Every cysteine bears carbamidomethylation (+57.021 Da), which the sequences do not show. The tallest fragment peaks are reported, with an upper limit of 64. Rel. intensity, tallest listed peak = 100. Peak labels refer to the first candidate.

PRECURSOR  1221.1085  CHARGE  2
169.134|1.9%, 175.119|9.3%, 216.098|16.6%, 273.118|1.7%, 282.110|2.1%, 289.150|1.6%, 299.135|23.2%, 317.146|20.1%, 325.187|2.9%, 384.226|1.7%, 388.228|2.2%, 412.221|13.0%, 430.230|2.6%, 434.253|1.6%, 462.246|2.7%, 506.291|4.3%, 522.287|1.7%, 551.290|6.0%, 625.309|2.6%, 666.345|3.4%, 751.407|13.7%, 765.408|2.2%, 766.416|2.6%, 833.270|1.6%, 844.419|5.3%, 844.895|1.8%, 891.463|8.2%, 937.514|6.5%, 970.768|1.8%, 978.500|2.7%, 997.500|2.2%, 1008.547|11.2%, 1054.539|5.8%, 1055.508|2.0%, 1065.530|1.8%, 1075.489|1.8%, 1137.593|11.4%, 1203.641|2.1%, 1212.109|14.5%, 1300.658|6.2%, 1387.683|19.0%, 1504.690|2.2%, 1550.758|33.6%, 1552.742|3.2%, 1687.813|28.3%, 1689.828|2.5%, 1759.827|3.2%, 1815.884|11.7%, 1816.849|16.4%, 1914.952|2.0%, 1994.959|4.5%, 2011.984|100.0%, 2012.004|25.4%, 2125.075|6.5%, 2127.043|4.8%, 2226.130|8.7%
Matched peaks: y1 175.119, y3 388.228, y4 551.290, y6 751.407, y8 937.514, y9 1008.547, y10 1137.593, y11 1300.658, y12 1387.683, y13 1550.758, y14 1687.813, y14++ 844.419, y16 1815.884, y17 1914.952, y18 2011.984, y19 2125.075, y20 2226.130, b2 216.098, b3 317.146, b4 430.230, b9 891.463, b10 1054.539, b14 1504.690, y18-NH3 1994.959, y18-H2O++ 997.500, b3-H2O 299.135, b4-H2O 412.221, b7-NH3 666.345, b17-H2O 1759.827, a3 289.150, p-H2O++ 1212.109, internal PVGA 325.187, internal PVGAH 462.246, internal PVGAHY 625.309
Peptide call: SQTLPVGAHYSYEASVSLYNVR
Posterior probability: 0.99
Precursor mass error: +0.1 ppm; Backbone bonds with an ion: 16 of 21; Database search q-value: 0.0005; Source protein: 3-keto-disaccharide hydrolase domain-containing protein (NEMVEDRAFT_v1g246689, A7SQ30); Observed mass: 2440.202 Da; Order taken from the database: S1-Q2, G7-A8, S15-V16, S17-L18, N20-V21

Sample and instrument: The sample under study is from Nematostella vectensis. The proteins were cleaved with trypsin. For these measurements the instrument was Q Exactive. Fragment peaks have been charge-reduced to 1+ wherever their charge could be determined.